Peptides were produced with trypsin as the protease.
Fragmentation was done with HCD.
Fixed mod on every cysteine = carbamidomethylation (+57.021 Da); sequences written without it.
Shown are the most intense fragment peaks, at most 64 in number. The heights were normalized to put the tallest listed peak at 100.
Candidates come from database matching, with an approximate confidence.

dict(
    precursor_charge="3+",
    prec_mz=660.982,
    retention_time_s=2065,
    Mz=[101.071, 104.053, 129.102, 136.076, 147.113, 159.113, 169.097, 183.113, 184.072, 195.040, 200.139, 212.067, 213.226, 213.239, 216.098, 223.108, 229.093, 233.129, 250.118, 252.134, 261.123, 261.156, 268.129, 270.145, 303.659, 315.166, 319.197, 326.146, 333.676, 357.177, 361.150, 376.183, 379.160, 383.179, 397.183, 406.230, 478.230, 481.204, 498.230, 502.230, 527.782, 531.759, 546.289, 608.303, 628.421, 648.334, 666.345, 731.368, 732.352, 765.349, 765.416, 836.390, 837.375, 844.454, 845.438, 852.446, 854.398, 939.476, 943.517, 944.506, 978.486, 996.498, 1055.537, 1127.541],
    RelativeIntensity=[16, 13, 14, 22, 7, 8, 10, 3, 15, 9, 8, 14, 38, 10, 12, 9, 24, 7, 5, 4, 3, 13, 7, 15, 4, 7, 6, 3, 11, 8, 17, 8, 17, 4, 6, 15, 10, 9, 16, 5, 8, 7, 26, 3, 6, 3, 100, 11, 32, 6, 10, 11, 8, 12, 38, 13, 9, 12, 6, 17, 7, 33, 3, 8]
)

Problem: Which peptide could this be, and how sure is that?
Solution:
* NNPATPSTAMGSSVPYSTAK 99%

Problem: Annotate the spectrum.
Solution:
- immonium M, 104.053
- y1-H2O, 129.102
- immonium Y, 136.076
- y1, 147.113
- PA internal, 169.097
- y2-H2O, 200.139
- b2-NH3, 212.067
- b2, 229.093
- PY-CO internal, 233.129
- PAT-H2O internal, 252.134
- PY internal, 261.123
- PAT internal, 270.145
- y3, 319.197
- b3, 326.146
- y6^2+, 333.676
- ATPS internal, 357.177
- b4, 397.183
- y4, 406.230
- b5-NH3, 481.204
- b5, 498.230
- y6-H2O, 648.334
- y6, 666.345
- b8-H2O, 765.349
- y7, 765.416
- b9-H2O, 836.390
- b9-NH3, 837.375
- y8, 852.446
- b9, 854.398
- y9, 939.476
- y10-H2O, 978.486
- y10, 996.498
- y11, 1127.541
Likely co-fragmented peptide: YSQVLANGLDNK, 2+, precursor 661.34. Ions: y2 261.156, y3 376.183, b3 379.160, b4 478.230, y5 546.289, y7 731.368, y8 844.454, y9 943.517